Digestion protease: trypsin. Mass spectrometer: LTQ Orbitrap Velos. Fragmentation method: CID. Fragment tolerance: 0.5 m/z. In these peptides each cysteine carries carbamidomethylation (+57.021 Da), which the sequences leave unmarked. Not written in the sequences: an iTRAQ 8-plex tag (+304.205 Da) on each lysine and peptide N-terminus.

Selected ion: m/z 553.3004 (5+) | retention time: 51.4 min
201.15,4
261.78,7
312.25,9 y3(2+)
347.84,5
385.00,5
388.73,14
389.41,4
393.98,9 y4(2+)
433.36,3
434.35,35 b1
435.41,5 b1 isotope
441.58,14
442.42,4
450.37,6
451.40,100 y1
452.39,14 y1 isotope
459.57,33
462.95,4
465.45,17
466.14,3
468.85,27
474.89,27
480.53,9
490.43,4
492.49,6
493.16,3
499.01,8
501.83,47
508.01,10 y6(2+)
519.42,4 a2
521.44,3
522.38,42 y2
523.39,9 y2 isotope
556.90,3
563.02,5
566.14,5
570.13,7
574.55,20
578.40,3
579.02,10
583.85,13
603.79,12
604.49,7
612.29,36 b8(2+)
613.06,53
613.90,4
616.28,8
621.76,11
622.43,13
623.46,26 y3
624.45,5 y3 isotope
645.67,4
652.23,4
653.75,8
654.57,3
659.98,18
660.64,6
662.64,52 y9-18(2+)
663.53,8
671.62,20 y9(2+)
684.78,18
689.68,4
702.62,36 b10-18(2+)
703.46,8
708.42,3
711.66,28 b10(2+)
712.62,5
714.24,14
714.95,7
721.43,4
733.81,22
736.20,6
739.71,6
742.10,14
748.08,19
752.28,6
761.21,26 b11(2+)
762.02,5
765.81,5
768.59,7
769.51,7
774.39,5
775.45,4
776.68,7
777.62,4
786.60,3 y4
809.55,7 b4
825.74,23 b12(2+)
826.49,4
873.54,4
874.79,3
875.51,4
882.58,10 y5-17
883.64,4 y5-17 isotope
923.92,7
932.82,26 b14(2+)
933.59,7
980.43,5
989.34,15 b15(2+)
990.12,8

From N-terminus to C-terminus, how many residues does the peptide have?
It has 19 residues.

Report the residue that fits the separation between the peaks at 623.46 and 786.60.
A gap of 163.14 fits tyrosine (Y), residue mass 163.06.

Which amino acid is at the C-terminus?
Residue: lysine (K).

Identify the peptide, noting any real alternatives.
EIFDSRGNPTVEVDLYTAK
Estimated probability: 99%